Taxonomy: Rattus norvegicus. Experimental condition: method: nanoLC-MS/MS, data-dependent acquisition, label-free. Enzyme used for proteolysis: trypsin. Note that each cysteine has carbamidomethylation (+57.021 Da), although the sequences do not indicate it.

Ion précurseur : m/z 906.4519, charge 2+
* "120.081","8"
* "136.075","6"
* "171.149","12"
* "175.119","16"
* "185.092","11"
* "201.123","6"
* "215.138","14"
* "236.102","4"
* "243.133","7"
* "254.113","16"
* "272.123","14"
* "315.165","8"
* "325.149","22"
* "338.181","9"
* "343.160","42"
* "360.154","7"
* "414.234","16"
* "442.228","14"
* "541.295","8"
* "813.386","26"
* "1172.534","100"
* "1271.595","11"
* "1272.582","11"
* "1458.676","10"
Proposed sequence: VVPSSAVPFDFQAEYR 0.90
Chemical formula: C84H122N20O25; Precursor mass error: +0.1 ppm; Backbone bonds with an ion: 5 of 15; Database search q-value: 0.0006; Cleavage: one end was not made by the enzyme
Identified fragments: 120.081 Imm-F | 136.075 Imm-Y | 171.149 a2 | 175.119 y1 | 185.092 internal PS | 254.113 internal PSS-18 | 272.123 internal PSS | 338.181 y2 | 343.160 internal PSSA | 360.154 internal PFD | 442.228 internal PSSAV | 541.295 b6 | 813.386 y6 | 1172.534 y9 | 1271.595 y10